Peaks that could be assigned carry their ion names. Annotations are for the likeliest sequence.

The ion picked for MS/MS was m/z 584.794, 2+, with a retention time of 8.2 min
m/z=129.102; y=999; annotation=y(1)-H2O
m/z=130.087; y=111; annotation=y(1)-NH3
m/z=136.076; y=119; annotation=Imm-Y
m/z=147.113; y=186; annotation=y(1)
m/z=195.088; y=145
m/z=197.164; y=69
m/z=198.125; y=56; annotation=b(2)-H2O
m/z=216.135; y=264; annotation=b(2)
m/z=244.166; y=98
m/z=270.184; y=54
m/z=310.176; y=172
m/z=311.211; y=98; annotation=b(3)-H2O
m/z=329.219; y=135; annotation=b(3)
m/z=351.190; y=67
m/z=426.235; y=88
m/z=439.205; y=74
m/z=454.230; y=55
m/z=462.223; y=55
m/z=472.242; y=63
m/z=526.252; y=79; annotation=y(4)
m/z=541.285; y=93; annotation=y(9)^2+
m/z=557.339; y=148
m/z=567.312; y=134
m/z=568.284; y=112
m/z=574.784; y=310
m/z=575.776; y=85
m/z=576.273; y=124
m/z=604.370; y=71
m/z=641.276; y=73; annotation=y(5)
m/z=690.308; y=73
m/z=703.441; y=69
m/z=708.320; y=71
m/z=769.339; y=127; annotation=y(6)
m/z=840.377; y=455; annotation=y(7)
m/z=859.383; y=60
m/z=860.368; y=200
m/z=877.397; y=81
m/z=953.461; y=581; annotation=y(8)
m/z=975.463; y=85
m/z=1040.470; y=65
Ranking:
- SKLAQDSYEK | 0.90
Modifications: none
Molecular formula: C50H81N13O19
Calculated mass: 1167.5772 Da
Bond coverage: 7 of 9
Protein match: TPR repeat:ATP/GTP-binding site motif A (P-loop) (MMP0885, Q6LYV2)
Location: 62-71
Organism: Methanococcus maripaludis
Neutral mass: 1167.573 Da
Order not fixed by the main ion series: S7-E9

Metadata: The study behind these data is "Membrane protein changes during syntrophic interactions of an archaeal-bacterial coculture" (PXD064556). The study covers Nitratidesulfovibrio vulgaris str. Hildenborough and Methanococcus maripaludis S2. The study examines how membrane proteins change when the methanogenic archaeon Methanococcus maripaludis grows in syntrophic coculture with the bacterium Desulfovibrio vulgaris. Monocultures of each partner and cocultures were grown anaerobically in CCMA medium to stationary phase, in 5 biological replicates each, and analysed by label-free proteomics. Experimental condition: treatment: monoculture; material: whole cells; medium: CCMA medium, anaerobic, 37 °C; time: stationary phase. Enzyme used for proteolysis: trypsin. The peptide ions were fragmented by HCD; the mass spectrometer was Orbitrap Exploris 480.